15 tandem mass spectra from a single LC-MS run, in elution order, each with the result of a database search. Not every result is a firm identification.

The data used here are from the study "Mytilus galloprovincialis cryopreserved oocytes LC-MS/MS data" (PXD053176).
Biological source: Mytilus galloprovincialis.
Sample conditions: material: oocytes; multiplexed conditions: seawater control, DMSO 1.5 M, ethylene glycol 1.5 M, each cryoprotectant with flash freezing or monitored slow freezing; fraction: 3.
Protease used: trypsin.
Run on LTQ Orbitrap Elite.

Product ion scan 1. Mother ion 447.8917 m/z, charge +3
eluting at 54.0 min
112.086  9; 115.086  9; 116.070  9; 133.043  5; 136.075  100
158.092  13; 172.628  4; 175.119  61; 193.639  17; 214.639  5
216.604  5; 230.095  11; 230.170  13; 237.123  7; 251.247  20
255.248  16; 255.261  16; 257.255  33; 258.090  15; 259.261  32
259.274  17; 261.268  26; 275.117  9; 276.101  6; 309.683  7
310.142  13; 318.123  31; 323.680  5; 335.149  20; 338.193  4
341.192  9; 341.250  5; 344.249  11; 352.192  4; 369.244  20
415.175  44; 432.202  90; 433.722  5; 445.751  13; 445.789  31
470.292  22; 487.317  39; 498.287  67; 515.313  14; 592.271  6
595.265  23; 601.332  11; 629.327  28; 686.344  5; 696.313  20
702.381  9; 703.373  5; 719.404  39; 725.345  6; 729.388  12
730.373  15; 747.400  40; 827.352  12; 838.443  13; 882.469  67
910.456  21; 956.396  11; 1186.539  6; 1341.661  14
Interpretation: not identified

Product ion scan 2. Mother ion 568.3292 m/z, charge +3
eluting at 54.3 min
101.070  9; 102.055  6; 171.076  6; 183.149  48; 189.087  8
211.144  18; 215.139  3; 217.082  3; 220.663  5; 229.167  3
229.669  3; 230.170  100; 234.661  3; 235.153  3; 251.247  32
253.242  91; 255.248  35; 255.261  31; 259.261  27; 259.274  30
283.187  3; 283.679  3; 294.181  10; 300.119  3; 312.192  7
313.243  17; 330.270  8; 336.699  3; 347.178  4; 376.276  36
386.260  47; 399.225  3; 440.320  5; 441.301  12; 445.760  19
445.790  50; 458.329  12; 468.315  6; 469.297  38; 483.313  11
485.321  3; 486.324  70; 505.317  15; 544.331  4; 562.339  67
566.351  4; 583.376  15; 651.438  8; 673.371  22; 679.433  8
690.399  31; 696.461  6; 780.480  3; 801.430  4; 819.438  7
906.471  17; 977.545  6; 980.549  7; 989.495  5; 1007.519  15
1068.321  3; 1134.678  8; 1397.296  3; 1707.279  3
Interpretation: QK[TMT6plex]PITSEQGEK[TMT6plex]
Reliability: 0.99
Formula: C68[13C]8H129N17[15N]2O24
Identified fragments: 376.28 y1 +K[TMT6plex] | 505.32 y2 +E | 562.34 y3 +G | 690.40 y4 +Q | 819.44 y5 +E | 906.47 y6 +S | 1007.52 y7 +T | 486.32 b2 +QK[TMT6plex] | 583.38 b3 +P | 696.46 b4 +I | 544.33 y3-H2O | 673.37 y4-NH3 | 336.70 y4-H2O 2+ | 801.43 y5-H2O | 468.32 b2-H2O | 469.30 b2-NH3 | 234.66 b2-H2O 2+ | 235.15 b2-NH3 2+ | 566.35 b3-NH3 | 283.19 b3-H2O 2+ | 283.68 b3-NH3 2+ | 679.43 b4-NH3 | 780.48 b5-NH3 | 101.07 a1 | 458.33 a2 | 294.18 int PIT-H2O | 312.19 int PIT | 399.23 int PITS | 102.06 E immonium | 230.17 tag ion

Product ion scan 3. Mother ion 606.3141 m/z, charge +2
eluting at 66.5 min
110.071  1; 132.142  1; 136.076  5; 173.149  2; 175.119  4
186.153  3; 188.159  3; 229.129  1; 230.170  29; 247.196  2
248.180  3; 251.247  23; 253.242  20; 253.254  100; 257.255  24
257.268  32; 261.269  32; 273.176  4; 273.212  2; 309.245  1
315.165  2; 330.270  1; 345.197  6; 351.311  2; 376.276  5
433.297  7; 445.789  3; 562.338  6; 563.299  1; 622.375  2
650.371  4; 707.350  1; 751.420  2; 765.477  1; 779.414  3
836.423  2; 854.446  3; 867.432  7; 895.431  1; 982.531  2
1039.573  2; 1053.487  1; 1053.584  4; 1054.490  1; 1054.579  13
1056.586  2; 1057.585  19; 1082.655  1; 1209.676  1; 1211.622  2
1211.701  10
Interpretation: [TMT6plex]-N[Deamidated]AFSGSTAAR
Reliability: 0.70
Also possible: another sequence or form [0.30]
Identified fragments: 175.12 y1 +R | 867.43 y9 | 345.20 b1 +[TMT6plex]-N[Deamidated] | 563.30 b3 +AF | 707.35 b5 +SG | 895.43 b7 +ST | 229.13 y2-NH3 | 1211.62 prec | 230.17 tag ion

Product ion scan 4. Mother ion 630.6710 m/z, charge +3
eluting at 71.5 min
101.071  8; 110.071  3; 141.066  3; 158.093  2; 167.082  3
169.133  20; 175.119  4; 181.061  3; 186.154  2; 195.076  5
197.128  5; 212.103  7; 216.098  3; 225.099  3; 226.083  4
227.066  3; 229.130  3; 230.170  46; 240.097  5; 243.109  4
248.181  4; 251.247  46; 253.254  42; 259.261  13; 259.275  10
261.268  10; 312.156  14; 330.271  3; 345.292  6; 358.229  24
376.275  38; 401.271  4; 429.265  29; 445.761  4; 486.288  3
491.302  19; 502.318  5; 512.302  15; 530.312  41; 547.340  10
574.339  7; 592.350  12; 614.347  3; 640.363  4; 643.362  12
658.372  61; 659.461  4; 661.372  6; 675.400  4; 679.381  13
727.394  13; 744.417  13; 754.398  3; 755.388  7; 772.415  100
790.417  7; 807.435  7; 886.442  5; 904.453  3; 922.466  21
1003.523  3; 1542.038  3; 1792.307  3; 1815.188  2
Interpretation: no reliable match

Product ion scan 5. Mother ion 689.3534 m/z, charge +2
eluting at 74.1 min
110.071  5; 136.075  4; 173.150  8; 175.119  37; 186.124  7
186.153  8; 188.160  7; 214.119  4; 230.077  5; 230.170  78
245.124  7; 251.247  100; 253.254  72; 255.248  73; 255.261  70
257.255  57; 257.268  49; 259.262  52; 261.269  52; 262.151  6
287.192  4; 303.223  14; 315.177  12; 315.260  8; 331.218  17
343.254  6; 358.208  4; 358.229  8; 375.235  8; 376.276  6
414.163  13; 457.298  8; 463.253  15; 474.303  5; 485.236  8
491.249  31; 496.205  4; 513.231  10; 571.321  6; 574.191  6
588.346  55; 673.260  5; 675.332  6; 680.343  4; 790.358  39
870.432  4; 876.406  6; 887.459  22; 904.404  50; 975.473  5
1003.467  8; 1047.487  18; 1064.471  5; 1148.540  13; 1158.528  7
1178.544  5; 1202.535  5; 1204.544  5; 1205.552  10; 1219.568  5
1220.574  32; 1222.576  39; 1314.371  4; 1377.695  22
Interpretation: [TMT6plex]-TC[Carbamidomethyl]PSDNVLSR
Reliability: 0.99
Formula: C53[13C]4H97N16[15N]O20S
Specificity: one end was not made by the enzyme
Identified fragments: 175.12 y1 +R | 262.15 y2 +S | 375.24 y3 +L | 474.30 y4 +V | 588.35 y5 +N | 887.46 y8 +PSD | 1047.49 y9 +C[Carbamidomethyl] | 331.22 b1 +[TMT6plex]-T | 491.25 b2 +C[Carbamidomethyl] | 675.33 b4 +PS | 790.36 b5 +D | 904.40 b6 +N | 1003.47 b7 +V | 245.12 y2-NH3 | 358.21 y3-NH3 | 571.32 y5-NH3 | 870.43 y8-NH3 | 303.22 a1 | 463.25 a2 | 876.41 a6 | 975.47 a7 | 680.34 prec-H2O 2+ | 1377.70 prec | 414.16 int PSDN | 513.23 int PSDNV | 230.17 tag ion

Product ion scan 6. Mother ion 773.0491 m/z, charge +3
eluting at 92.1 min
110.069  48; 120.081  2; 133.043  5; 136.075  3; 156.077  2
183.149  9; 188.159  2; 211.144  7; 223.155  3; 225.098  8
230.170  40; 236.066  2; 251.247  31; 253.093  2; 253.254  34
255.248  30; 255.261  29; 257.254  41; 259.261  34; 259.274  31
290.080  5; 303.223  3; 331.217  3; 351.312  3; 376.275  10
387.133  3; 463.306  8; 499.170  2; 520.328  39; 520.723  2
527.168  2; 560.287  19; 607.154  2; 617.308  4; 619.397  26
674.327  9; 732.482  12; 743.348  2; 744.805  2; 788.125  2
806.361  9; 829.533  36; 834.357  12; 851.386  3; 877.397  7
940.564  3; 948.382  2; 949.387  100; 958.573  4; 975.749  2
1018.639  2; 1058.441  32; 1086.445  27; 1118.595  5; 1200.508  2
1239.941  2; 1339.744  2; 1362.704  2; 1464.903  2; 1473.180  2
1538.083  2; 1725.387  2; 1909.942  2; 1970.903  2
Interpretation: [TMT6plex]-TNN[Deamidated]GGC[Carbamidomethyl]DHIC[Carbamidomethyl]EPLVGSK[TMT6plex]
Reliability: 0.85
Also possible: [TMT6plex]-TN[Deamidated]NGGC[Carbamidomethyl]DHIC[Carbamidomethyl]EPLVGSK[TMT6plex] [0.10]
The fragments leave the site open.
Formula: C90[13C]8H159N25[15N]2O33S2
Identified fragments (first sequence): 376.28 y1 +K[TMT6plex] | 463.31 y2 +S | 520.33 y3 +G | 619.40 y4 +V | 732.48 y5 +L | 829.53 y6 +P | 958.57 y7 +E | 331.22 b1 +[TMT6plex]-T | 560.29 b3 +NN[Deamidated] | 617.31 b4 +G | 674.33 b5 +G | 834.36 b6 +C[Carbamidomethyl] | 949.39 b7 +D | 1086.45 b8 +H | 744.81 b11 2+ +IC[Carbamidomethyl]E | 940.56 y7-H2O | 303.22 a1 | 806.36 a6 | 183.15 int PL-CO | 211.14 int PL | 225.10 int DH-CO | 253.09 int DH | 290.08 int C[Carbamidomethyl]E | 387.13 int C[Carbamidomethyl]EP | 110.07 H immonium | 133.04 C(cam) immonium | 230.17 tag ion

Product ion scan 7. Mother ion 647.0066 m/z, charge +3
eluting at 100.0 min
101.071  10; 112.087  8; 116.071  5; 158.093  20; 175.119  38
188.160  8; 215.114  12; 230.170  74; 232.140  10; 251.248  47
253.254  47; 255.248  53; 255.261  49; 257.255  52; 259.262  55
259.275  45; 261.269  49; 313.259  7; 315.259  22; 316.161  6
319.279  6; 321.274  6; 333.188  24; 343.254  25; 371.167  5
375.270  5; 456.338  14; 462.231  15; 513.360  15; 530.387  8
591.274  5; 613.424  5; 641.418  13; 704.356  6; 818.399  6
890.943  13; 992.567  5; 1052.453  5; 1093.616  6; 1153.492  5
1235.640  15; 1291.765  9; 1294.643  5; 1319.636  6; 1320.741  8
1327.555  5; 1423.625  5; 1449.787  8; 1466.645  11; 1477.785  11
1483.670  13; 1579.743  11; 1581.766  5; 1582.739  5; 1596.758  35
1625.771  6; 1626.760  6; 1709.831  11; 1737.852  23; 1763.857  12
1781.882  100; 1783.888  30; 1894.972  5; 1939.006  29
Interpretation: unidentified

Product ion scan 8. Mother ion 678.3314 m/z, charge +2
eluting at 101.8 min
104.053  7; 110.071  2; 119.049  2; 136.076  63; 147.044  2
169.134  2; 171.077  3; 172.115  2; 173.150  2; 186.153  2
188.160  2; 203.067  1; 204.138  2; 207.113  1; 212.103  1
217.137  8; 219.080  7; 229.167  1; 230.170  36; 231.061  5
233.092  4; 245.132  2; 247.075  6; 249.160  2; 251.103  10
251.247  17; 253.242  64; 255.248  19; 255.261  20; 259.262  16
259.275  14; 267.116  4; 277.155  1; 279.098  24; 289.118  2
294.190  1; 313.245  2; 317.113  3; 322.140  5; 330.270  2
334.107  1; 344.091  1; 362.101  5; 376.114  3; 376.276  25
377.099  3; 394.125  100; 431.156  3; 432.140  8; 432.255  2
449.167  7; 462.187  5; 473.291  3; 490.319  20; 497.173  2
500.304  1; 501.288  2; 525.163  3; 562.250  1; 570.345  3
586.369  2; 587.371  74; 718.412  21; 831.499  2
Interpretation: YDDMIMPNK[TMT6plex]
Reliability: 0.99
Formula: C56[13C]4H95N12[15N]O18S2
Identified fragments: 376.28 y1 +K[TMT6plex] | 490.32 y2 +N | 587.37 y3 +P | 718.41 y4 +M | 831.50 y5 +I | 279.10 b2 +YD | 394.13 b3 +D | 525.16 b4 +M | 473.29 y2-NH3 | 570.35 y3-NH3 | 376.11 b3-H2O | 251.10 a2 | 497.17 a4 | 203.07 int DD-CO | 212.10 int PN | 217.14 int MI-CO | 219.08 int DM-CO | 231.06 int DD | 245.13 int MI | 247.08 int DM | 362.10 int DDM | 104.05 M immonium | 136.08 Y immonium | 230.17 tag ion

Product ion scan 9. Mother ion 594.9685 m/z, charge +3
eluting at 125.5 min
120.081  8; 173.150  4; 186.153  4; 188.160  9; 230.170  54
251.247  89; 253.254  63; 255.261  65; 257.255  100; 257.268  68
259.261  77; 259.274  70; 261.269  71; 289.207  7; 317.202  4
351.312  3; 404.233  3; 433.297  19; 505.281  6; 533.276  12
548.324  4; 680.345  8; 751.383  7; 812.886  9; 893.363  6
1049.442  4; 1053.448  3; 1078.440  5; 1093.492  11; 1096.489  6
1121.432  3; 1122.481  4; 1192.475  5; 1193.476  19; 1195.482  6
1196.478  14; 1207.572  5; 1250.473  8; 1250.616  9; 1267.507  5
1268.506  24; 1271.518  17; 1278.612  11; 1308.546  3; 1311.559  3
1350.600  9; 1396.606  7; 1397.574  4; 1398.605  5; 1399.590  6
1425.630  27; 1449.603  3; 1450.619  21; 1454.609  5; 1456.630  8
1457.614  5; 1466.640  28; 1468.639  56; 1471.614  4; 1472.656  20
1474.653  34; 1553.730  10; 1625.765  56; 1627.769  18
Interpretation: [TMT6plex]-SSEFAVFSEDGK[TMT6plex] with a sodium ion in place of a proton (+21.982 Da); the site is not settled
Reliability: 0.40
Also possible: another sequence or form [0.60]
Identified fragments: 433.30 y2 +GK[TMT6plex] | 548.32 y3 +D | 1250.62 y9 | 317.20 b1 +[TMT6plex]-S | 404.23 b2 +S | 533.28 b3 +E | 680.35 b4 +F | 751.38 b5 +A | 1350.60 b10 | 289.21 a1 | 505.28 a3 | 120.08 F immonium | 230.17 tag ion

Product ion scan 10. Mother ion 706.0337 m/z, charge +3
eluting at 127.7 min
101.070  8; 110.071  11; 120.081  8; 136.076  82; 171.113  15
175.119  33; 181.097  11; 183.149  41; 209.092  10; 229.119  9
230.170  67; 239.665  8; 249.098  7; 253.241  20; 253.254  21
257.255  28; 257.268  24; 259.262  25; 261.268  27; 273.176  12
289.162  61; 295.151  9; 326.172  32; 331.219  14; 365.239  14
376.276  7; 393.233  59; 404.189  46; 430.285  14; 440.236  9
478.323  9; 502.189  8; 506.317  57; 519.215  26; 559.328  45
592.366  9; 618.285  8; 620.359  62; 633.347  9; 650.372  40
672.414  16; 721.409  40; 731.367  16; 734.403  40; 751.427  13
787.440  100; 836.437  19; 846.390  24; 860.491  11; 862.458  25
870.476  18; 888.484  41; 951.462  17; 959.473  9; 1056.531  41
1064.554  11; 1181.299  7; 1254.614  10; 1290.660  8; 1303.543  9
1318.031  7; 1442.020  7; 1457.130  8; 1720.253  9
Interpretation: [TMT6plex]-YINNQPTPIDIVN[Deamidated]N[Deamidated]NR
Reliability: 0.95
Formula: C89[13C]4H147N24[15N]O31
Identified fragments: 175.12 y1 +R | 289.16 y2 +N | 404.19 y3 +N[Deamidated] | 519.22 y4 +N[Deamidated] | 618.29 y5 +V | 731.37 y6 +I | 846.39 y7 +D | 959.47 y8 +I | 1056.53 y9 +P | 393.23 b1 +[TMT6plex]-Y | 506.32 b2 +I | 620.36 b3 +N | 734.40 b4 +N | 862.46 b5 +Q | 502.19 y4-NH3 | 365.24 a1 | 478.32 a2 | 592.37 a3 | 229.12 int ID | 326.17 int PID | 101.07 Q immonium | 136.08 Y immonium | 230.17 tag ion

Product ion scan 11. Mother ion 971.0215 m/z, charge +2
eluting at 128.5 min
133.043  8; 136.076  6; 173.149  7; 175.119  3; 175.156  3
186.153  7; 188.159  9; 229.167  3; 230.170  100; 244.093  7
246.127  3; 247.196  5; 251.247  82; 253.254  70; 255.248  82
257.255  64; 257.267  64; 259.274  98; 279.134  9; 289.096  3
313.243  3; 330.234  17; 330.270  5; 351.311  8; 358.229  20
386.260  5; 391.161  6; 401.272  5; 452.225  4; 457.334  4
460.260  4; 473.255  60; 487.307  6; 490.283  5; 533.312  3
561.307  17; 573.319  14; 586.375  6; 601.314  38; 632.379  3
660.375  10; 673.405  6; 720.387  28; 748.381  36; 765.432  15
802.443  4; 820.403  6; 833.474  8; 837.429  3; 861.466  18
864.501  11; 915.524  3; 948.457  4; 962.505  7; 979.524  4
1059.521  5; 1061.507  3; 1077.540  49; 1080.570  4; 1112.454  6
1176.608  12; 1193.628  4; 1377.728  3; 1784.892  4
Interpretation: [TMT6plex]-QDQFITDVK[TMT6plex]EPY
Reliability: 0.99
Formula: C83[13C]8H139N17[15N]2O27
Specificity: one end was not made by the enzyme
Identified fragments: 279.13 y2 +PY | 765.43 y4 +K[TMT6plex]E | 864.50 y5 +V | 979.52 y6 +D | 1080.57 y7 +T | 358.23 b1 +[TMT6plex]-Q | 473.26 b2 +D | 601.31 b3 +Q | 748.38 b4 +F | 861.47 b5 +I | 962.51 b6 +T | 1077.54 b7 +D | 1176.61 b8 +V | 1059.52 b7-H2O | 330.23 a1 | 573.32 a3 | 720.39 a4 | 833.47 a5 | 391.16 int DQF | 586.38 int VK[TMT6plex]E | 673.41 int TDVK[TMT6plex] | 136.08 Y immonium | 230.17 tag ion

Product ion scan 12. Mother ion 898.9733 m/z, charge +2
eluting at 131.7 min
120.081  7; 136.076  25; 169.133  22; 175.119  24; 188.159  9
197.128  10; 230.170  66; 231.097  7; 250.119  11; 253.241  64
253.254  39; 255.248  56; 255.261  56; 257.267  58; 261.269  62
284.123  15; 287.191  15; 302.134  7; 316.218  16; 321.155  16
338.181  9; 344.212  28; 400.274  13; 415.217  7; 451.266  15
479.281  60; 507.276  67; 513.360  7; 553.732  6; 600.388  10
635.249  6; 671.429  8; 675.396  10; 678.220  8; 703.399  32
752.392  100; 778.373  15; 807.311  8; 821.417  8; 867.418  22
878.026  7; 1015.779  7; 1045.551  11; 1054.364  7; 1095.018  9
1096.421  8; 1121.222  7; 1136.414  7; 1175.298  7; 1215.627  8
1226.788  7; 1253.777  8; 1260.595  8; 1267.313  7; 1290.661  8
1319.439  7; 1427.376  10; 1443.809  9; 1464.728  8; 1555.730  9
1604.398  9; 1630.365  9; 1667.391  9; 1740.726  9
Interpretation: [TMT6plex]-GGYPVLNN[Deamidated]ATEIYR
Reliability: 0.99
Formula: C78[13C]4H126N19[15N]O25
Identified fragments: 175.12 y1 +R | 338.18 y2 +Y | 451.27 y3 +I | 752.39 y6 +ATE | 867.42 y7 +N[Deamidated] | 1290.66 y11 | 287.19 b1 +[TMT6plex]-G | 344.21 b2 +G | 507.28 b3 +Y | 703.40 b5 +PV | 1045.55 b8 +LNN[Deamidated] | 321.16 y2-NH3 | 316.22 a2 | 479.28 a3 | 284.12 int ATE-H2O | 302.13 int ATE | 415.22 int ATEI | 136.08 Y immonium | 230.17 tag ion

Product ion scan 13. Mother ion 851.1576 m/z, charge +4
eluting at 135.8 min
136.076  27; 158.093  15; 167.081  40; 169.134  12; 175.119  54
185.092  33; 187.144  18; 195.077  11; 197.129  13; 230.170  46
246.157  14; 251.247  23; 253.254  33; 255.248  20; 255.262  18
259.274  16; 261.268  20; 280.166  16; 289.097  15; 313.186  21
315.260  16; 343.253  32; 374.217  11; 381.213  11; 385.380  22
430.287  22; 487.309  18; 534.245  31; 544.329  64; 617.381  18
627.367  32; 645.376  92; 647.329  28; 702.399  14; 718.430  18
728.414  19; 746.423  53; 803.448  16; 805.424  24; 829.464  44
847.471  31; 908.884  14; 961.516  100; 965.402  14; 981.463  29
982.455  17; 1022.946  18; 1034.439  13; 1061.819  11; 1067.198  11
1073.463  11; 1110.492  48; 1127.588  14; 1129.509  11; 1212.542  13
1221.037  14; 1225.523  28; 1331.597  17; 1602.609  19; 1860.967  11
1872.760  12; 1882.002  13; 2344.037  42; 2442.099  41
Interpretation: [TMT6plex]-LSGGTTTNPSLTINPVEQDDEGNYIC[Carbamidomethyl]QAR with a sodium ion in place of a proton (+21.982 Da) (unlocalised)
Reliability: 0.90
Identified fragments: 175.12 y1 +R | 246.16 y2 +A | 374.22 y3 +Q | 534.25 y4 +C[Carbamidomethyl] | 647.33 y5 +I | 981.46 y8 +GNY | 1110.49 y9 +E | 1225.52 y10 +D | 965.40 y16 2+ | 2344.04 y20 | 343.25 b1 +[TMT6plex]-L | 430.29 b2 +S | 487.31 b3 +G | 544.33 b4 +G | 645.38 b5 +T | 746.42 b6 +T | 847.47 b7 +T | 961.52 b8 +N | 158.09 y1-NH3 | 1602.61 y13-NH3 | 1212.54 y21-NH3 2+ | 627.37 b5-H2O | 728.41 b6-H2O | 829.46 b7-H2O | 1127.59 b10-H2O | 315.26 a1 | 617.38 a5 | 718.43 a6 | 167.08 int PS-H2O | 169.13 int PV-CO | 185.09 int PS | 197.13 int PV | 289.10 int C[Carbamidomethyl]Q | 136.08 Y immonium | 230.17 tag ion

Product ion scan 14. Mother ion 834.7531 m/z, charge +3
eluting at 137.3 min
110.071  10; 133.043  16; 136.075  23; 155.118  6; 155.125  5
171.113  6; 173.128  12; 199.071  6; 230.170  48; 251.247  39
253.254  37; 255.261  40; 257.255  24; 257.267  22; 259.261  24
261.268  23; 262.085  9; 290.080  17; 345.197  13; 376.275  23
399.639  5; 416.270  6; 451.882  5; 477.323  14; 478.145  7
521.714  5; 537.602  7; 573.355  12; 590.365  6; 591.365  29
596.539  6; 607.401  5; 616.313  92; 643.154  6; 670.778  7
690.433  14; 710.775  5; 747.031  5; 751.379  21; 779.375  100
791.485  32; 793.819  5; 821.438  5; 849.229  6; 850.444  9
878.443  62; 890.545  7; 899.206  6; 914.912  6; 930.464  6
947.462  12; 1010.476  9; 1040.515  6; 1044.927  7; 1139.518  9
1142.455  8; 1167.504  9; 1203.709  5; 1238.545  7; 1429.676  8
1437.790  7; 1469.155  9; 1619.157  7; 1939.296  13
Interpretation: [TMT6plex]-DVGDYVC[Carbamidomethyl]EATDGTVTVNTK[TMT6plex]
Reliability: 0.99
Formula: C100[13C]8H174N24[15N]2O39S
Specificity: one end was not made by the enzyme
Identified fragments: 376.28 y1 +K[TMT6plex] | 477.32 y2 +T | 591.37 y3 +N | 690.43 y4 +V | 791.49 y5 +T | 890.55 y6 +V | 345.20 b1 +[TMT6plex]-D | 616.31 b4 +VGD | 779.38 b5 +Y | 878.44 b6 +V | 1238.55 b9 +C[Carbamidomethyl]EA | 573.36 y3-H2O | 416.27 a2 | 751.38 a5 | 850.44 a6 | 262.09 int C[Carbamidomethyl]E-CO | 290.08 int C[Carbamidomethyl]E | 133.04 C(cam) immonium | 136.08 Y immonium | 230.17 tag ion

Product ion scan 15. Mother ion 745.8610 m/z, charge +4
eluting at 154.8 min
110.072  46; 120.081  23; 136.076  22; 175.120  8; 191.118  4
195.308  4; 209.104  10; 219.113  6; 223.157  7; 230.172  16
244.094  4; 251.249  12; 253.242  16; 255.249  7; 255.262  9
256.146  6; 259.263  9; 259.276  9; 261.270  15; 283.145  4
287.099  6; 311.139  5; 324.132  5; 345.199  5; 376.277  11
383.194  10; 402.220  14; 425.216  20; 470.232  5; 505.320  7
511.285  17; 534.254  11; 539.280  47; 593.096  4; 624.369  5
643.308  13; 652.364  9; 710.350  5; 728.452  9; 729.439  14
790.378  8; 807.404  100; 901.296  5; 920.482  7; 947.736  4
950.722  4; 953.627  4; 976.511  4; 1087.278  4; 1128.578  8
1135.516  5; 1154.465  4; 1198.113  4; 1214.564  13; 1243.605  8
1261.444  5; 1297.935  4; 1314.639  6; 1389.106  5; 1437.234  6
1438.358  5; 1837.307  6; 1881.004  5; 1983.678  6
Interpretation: [TMT6plex]-DGHIN[Deamidated]GNEFAAFYANAHIPGLDYSR selected as M+1
Reliability: 0.55
Also possible: [TMT6plex]-DGHIN[Deamidated]GNEFAAFYAN[Deamidated]AHIPGLDYSR [0.25]; [TMT6plex]-DGHINGN[Deamidated]EFAAFYAN[Deamidated]AHIPGLDYSR [0.05]
Identified fragments (first sequence): 175.12 y1 +R | 425.22 y3 +YS | 710.35 y6 +GLD | 807.40 y7 +P | 920.48 y8 +I | 1128.58 y10 +AH | 345.20 b1 +[TMT6plex]-D | 402.22 b2 +G | 539.28 b3 +H | 652.36 b4 +I | 534.25 b8 2+ | 1214.56 b9 +F | 643.31 b10 2+ +A | 790.38 y7-NH3 | 511.29 a3 | 624.37 a4 | 191.12 int FA-CO | 209.10 int AH | 219.11 int FA | 244.09 int NE | 283.15 int FY-CO | 287.10 int N[Deamidated]GN | 311.14 int FY | 383.19 int PGLD | 110.07 H immonium | 120.08 F immonium | 136.08 Y immonium | 230.17 tag ion